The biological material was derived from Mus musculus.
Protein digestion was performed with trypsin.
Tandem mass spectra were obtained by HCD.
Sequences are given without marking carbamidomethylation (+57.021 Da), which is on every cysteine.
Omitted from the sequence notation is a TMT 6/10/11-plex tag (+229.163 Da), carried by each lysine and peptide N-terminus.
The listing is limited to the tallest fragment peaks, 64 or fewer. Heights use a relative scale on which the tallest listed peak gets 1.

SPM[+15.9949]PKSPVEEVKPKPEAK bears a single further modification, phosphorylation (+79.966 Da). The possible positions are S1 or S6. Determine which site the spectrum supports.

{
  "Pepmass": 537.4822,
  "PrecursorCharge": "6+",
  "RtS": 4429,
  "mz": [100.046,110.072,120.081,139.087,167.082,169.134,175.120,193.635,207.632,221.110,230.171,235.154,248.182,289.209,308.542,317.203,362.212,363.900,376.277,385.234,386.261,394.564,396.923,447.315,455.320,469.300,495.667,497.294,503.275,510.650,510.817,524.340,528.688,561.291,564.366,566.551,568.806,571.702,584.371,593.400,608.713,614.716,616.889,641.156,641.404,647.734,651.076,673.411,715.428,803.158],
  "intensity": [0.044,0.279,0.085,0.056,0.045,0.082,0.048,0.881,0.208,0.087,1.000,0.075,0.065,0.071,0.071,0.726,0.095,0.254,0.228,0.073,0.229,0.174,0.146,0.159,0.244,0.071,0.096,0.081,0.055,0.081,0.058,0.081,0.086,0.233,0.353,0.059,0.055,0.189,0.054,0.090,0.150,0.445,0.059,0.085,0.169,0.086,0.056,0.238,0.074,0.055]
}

b1 at 317.203 and b3 at 561.291: consistent with S6, not with S1. It sits on S6: SPM[+15.9949]PKS[+79.9663]PVEEVKPKPEAK.

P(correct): 0.99
Fragment annotation: 230.171 tag ion | 317.203 b1 | 614.716 y10+++ | 564.366 y6++ | 673.411 y4 | 561.291 b3 | 386.261 a2 | 376.277 y1 | 571.702 y9+++ | 447.315 y2 | 495.667 y7+++ | 528.688 y8+++ | 647.734 y11+++ | 497.294 b3-CH4SO | 289.209 a1